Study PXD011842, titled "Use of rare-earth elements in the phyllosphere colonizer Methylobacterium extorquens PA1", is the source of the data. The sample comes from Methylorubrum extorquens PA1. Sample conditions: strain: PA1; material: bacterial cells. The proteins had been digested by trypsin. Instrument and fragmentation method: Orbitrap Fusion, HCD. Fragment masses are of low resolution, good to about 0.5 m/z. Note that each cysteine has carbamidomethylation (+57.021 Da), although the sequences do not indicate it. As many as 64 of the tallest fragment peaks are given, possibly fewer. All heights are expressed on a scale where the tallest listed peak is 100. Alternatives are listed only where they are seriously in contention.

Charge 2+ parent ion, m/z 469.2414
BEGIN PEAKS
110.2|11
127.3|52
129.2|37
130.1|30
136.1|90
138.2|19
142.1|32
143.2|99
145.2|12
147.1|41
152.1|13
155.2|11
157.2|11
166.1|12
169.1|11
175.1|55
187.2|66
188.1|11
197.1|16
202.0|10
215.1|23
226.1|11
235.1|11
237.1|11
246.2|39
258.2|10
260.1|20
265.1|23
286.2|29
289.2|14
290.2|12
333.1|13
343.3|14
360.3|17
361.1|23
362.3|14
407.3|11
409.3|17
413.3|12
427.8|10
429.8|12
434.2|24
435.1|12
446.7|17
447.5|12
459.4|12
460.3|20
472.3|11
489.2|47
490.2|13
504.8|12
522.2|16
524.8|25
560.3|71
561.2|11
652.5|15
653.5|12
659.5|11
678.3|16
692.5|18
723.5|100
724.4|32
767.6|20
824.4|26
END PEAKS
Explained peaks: 175.1 [y1], 290.2 [y2], 361.1 [y3], 489.2 [y4], 560.3 [y5], 723.5 [y6], 824.4 [y7], 215.1 [b2], 157.2 [y1-18], 197.1 [b2-18], 360.3 [b3-18], 187.2 [a2], 460.3 [p-18(2+)], 136.1 [immonium Y], 490.2 [y4 M+1], 561.2 [y5 M+1], 724.4 [y6 M+1]
Rank 1: LTYAQADR
Certainty: confident
Could also be: none
Mods: none | Chemical formula: C40H64N12O14 | Calculated mass: 936.4665 Da | Explained intensity: 41% | Bonds covered: 7 of 7 | From protein: Putative Long-chain acyl-CoA synthetase (TK0001_6174, A0A2N9AZJ4) | Position in protein: 45-52 | Taxon: Methylorubrum extorquens | Observed mass: 936.468 Da